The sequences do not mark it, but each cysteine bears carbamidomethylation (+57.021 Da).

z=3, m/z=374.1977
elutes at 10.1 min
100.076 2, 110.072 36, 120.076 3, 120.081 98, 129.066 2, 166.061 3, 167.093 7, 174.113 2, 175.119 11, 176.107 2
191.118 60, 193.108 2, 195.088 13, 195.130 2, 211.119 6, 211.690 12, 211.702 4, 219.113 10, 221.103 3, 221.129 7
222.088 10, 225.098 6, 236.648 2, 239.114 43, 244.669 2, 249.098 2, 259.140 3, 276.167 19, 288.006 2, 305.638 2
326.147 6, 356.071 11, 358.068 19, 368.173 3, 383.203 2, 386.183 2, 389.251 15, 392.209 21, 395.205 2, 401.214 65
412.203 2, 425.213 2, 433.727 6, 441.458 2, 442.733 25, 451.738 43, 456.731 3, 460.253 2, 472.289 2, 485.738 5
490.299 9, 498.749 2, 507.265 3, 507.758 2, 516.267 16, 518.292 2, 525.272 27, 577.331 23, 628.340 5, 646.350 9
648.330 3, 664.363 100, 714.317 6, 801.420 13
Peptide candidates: {"AFTHSSTLTR": "near certain"}
Modified residues: none; Taxon: Homo sapiens; Observed mass: 1119.571 Da
Fragment assignments: 110.07 is H immonium, 120.08 is F immonium, 175.12 is y1, 191.12 is a2, 195.13 is y3^2, 211.12 is int(TH-28), 219.11 is b2, 221.10 is int(TH-18), 225.10 is int(HS), 236.65 is y4-18^2, 239.11 is int(TH), 259.14 is y2-17, 276.17 is y2, 326.15 is int(THS), 368.17 is int(FTH-18), 386.18 is int(FTH), 389.25 is y3, 392.21 is y7-18^2, 401.21 is y7^2, 442.73 is y8-18^2, 451.74 is y8^2, 472.29 is y4-18, 490.30 is y4, 516.27 is y9-18^2, 525.27 is y9^2, 577.33 is y5, 646.35 is y6-18, 664.36 is y6, 714.32 is b7-18, 801.42 is y7

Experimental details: Biological source: Homo sapiens. Conditions of this sample: strain: U2OS; material: cells; method: Q Exactive HF; fraction: F5. Proteins were subjected to digestion with trypsin. How were the ions fragmented? By HCD.